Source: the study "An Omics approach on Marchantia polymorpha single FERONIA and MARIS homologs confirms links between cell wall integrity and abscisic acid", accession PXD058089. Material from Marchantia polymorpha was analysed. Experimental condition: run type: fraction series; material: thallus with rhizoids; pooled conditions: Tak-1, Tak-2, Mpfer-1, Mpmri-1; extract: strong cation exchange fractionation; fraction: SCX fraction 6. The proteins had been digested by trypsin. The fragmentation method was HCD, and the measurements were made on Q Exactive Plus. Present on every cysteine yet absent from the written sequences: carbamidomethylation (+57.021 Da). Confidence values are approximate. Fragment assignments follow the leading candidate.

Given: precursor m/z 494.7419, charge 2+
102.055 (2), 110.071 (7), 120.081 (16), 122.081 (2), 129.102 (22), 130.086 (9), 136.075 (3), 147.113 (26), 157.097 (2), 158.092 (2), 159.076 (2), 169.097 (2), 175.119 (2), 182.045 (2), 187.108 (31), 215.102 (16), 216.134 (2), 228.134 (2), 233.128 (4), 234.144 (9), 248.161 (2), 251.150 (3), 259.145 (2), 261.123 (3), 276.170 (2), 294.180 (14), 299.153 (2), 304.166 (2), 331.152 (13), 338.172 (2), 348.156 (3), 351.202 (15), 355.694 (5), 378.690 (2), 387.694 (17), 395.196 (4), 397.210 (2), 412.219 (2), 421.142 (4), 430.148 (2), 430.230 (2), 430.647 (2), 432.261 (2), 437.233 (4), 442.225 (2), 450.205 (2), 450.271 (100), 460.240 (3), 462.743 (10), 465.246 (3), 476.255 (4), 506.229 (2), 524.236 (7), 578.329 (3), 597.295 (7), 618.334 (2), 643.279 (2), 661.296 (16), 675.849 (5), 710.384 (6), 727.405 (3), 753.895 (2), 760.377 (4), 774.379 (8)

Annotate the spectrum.
147.113 y(1) +K | 248.161 y(2) +T | 395.196 y(3) +M[+15.9949] | 524.236 y(4) +E | 661.296 y(5) +H | 331.152 y(5)++ | 774.379 y(6) +L | 387.694 y(6)++ | 437.233 y(7)++ +V | 215.102 b(2) +DV | 465.246 b(4) +LH | 233.128 b(4)++ | 129.102 y(1)-H2O | 130.086 y(1)-NH3 | 460.240 y(4)-CH4SO | 506.229 y(4)-H2O | 597.295 y(5)-CH4SO | 643.279 y(5)-H2O | 299.153 y(5)-CH4SO++ | 710.384 y(6)-CH4SO | 355.694 y(6)-CH4SO++ | 378.690 y(6)-H2O++ | 187.108 a(2) | 462.743 parent-CH4SO++ | 102.055 immonium E | 110.071 immonium H

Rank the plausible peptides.
- DVLHEM[+15.9949]TK 99%